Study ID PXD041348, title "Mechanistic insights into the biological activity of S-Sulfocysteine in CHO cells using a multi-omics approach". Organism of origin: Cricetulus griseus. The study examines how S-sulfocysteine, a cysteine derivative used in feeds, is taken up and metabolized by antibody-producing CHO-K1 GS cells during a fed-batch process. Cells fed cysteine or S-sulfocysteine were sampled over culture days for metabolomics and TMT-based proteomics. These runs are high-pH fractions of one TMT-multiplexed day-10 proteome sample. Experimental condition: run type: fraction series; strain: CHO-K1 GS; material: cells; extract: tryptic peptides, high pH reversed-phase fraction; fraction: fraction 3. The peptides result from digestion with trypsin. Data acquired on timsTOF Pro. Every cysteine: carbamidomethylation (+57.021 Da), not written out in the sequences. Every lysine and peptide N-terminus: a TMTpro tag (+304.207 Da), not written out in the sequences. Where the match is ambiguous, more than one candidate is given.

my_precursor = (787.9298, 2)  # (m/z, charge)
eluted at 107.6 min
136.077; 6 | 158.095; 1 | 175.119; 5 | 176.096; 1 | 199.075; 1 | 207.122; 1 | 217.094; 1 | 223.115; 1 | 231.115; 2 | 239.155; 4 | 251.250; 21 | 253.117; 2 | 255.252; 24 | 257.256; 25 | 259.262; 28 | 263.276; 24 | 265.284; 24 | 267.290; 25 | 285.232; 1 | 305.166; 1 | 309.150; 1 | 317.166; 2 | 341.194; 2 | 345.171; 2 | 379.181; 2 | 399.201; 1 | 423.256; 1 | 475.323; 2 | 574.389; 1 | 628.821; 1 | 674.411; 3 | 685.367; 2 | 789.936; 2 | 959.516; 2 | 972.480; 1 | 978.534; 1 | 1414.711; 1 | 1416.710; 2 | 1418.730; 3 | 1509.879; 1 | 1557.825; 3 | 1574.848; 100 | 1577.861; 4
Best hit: GIQASESYLFR
Posterior probability: 90%
Not ruled out: none in contention
Monoisotopic mass: 1573.8425 Da
Explained intensity: 36%
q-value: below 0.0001
Neutral mass: 1573.845 Da
Order not shown by the fragments: G1-I2, S5-E6, S7-F10
Assignments: 136.077 Imm-Y; 158.095 y1-NH3; 175.119 y1; 475.323 b2; 674.411 b4; 685.367 y5; 959.516 b7-H2O; 972.480 y8; 1574.848 prec